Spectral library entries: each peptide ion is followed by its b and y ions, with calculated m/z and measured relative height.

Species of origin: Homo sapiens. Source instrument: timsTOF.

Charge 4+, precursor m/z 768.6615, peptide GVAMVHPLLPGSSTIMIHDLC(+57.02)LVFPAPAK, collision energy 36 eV
228.134	77	b3
315.203	37	y3
386.240	47	y4
458.243	43	b5
483.293	41	y5
508.292	100	b10^2
536.802	59	b11^2
558.318	90	y10^2
580.318	85	b12^2
595.302	53	b6
630.361	30	y6
684.361	20	y12^2
729.429	35	y7
740.903	41	y13^2
805.439	50	b8
806.423	71	y14^2
842.513	52	y8
852.962	32	b17^2
918.523	39	b9
957.005	37	y17^2
1035.547	62	b20^2
1077.558	52	y20^2
1172.105	33	b22^2
1221.639	46	b23^2
1230.655	34	y11
1239.168	45	y23^2

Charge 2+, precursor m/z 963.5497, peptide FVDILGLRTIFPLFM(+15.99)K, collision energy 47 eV
441.217	78	y3
475.255	50	b4
554.301	100	y4
588.339	80	b5
758.445	7	b7
911.506	62	y7
1338.760	43	y11
1451.844	34	y12

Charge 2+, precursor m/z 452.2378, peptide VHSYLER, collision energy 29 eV
237.135	29	b2
324.167	11	b3
417.246	24	y3
580.309	23	y4
600.314	5	b5
667.341	100	y5
729.357	7	b6
804.400	34	y6

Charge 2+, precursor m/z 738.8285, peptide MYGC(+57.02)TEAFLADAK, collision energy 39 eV
333.177	8	y3
517.298	25	y5
664.366	62	y6
735.404	11	y7
864.446	55	y8
960.359	50	b8
965.494	100	y9
1125.525	56	y10
1182.546	42	y11
1345.609	41	y12

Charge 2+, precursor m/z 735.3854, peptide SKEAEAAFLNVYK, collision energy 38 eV
310.176	34	y2
345.177	49	b3
416.214	48	b4
523.287	67	y4
545.257	74	b5
636.372	80	y5
687.331	19	b7
783.440	51	y6
834.399	100	b8
854.477	51	y7
925.514	20	y8
947.483	49	b9
1054.557	50	y9
1061.526	49	b10
1125.594	35	y10
1254.636	39	y11

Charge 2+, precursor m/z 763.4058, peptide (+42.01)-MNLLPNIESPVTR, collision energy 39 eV
288.101	90	b2
401.185	100	b3
472.288	74	y4
559.320	48	y5
688.362	81	y6
801.446	20	y7
915.489	28	y8
1012.542	52	y9
1125.626	19	y10
1238.710	54	y11

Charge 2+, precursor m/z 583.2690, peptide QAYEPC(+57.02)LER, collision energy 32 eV
304.162	27	y2
363.166	23	b3
492.209	21	b4
577.276	42	y4
674.329	100	y5
803.372	21	y6
966.435	43	y7
1037.472	14	y8

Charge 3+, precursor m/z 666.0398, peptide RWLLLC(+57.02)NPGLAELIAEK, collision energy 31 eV
347.193	45	y3
456.272	45	b3
520.803	42	y10^2
569.356	100	b4
612.340	80	b10^2
682.440	32	b5
702.403	46	y6
712.379	51	b12^2
773.440	32	y7
842.471	49	b6
886.524	24	y8
943.546	83	y9
956.513	59	b7
1040.599	30	y10
1110.588	65	b9

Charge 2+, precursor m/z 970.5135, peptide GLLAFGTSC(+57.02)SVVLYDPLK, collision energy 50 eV
284.197	63	b3
355.234	63	b4
357.250	100	y3
472.277	33	y4
502.302	85	b5
635.340	45	y5
660.372	34	b7
748.424	28	y6
847.492	88	y7
1033.593	47	y9
1192.603	28	b12
1193.623	7	y10
1280.656	53	y11
1438.725	20	y13
1585.793	64	y14

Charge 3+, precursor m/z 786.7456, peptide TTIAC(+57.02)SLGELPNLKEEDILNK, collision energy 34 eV
316.187	38	b3
374.240	33	y3
387.224	53	b4
487.324	48	y4
547.254	31	b5
713.401	56	y12^2
747.371	26	b7
777.922	39	y13^2
806.433	100	y14^2
860.436	14	y7
862.975	36	y15^2
906.491	34	y16^2
933.435	20	b9
986.506	44	y17^2
988.531	28	y8
1022.025	70	y18^2
1078.567	40	y19^2
1101.615	23	y9

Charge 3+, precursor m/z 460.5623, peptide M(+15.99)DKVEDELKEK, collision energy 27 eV
276.155	100	y2
381.206	26	y6^2
391.165	3	b3
404.250	38	y3
445.727	26	y7^2
490.233	22	b4
495.261	79	y8^2
517.334	44	y4
552.766	41	b9^2
616.822	32	y10^2
617.287	24	b10^2
619.276	30	b5
646.377	26	y5
734.303	32	b6
761.404	36	y6
863.345	15	b7
890.447	17	y7
989.515	21	y8

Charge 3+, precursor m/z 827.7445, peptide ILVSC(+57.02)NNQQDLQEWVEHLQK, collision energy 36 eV
227.175	51	b2
275.171	72	y2
326.244	55	b3
388.255	27	y3
470.256	100	y7^2
525.314	11	y4
534.777	58	y8^2
573.307	57	b5
598.807	82	y9^2
654.357	59	y5
655.349	55	y10^2
687.349	54	b6
712.862	53	y11^2
753.425	47	y6
929.451	78	b8
939.505	58	y7
954.964	90	y15^2
1034.979	76	y16^2
1047.489	17	b17^2
1068.547	64	y8
1078.495	50	y17^2
1128.029	38	y18^2
1196.606	60	y9
1424.717	17	y11